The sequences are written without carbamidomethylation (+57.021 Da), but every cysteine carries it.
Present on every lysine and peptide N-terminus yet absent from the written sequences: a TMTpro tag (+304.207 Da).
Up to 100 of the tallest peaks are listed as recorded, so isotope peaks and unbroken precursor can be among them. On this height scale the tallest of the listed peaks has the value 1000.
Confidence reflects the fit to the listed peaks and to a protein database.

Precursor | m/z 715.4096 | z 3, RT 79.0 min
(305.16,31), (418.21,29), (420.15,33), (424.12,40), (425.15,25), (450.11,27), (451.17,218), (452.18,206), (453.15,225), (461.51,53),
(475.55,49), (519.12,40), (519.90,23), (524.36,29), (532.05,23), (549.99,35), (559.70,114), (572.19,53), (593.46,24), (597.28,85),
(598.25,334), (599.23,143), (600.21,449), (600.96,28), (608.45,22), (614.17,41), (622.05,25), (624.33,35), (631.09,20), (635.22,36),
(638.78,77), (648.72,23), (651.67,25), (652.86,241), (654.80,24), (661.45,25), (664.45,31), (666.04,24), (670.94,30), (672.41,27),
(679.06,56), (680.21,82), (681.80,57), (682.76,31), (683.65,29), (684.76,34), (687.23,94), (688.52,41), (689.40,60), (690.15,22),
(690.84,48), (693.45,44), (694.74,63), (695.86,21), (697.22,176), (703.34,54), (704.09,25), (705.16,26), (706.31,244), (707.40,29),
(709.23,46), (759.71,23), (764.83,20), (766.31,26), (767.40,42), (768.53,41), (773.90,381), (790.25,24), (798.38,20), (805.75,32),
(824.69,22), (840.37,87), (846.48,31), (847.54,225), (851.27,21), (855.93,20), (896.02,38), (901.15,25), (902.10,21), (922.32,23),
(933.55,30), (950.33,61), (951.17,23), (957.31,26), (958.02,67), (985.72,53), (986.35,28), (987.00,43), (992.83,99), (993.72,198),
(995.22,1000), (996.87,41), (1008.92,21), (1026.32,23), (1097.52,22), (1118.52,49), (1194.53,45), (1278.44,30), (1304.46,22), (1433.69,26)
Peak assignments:
- 451.17: y1 +K
- 598.25: y2 +F
- 840.37: y4 +EI
- 1097.52: y6 +AW
- 1194.53: y7 +P
- 851.27: b4
- 950.33: b5 +V
- 1118.52: b7 +PA
- 559.70: b7^2+
- 652.86: b8^2+ +W
- 1433.69: b9 +E
- 773.90: b10^2+ +I
- 847.54: b11^2+ +F
- 599.23: y2 13C
- 951.17: b5 13C
Hits:
1. FRENVPAWEIFK, probability 0.99
Elemental formula: C90[13C]14H156N20[15N]4O24; Calculated mass: 2143.2075 Da; Mass error: -0.3 ppm; Share of listed intensity explained: 27%; Protein match: RNA helicase aquarius (AQR, O60306); Location: 102-113; Organism: Homo sapiens; Precursor neutral mass: 2143.207 Da

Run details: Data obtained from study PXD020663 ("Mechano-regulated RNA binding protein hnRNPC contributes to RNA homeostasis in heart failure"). The sample is from Homo sapiens. FASP tryptic digestion, TMTpro 16-plex or TMT 10-plex labelling, basic reversed-phase prefractionation into 10 concatenated fractions, nanoLC on C18 Orbitrap Fusion Lumos, data-dependent SPS-MS3 reporter quantitation. Proteolytic enzyme: trypsin. Data were collected with CID fragmentation on Orbitrap Fusion Lumos. Fragment m/z values are accurate only to about 0.5.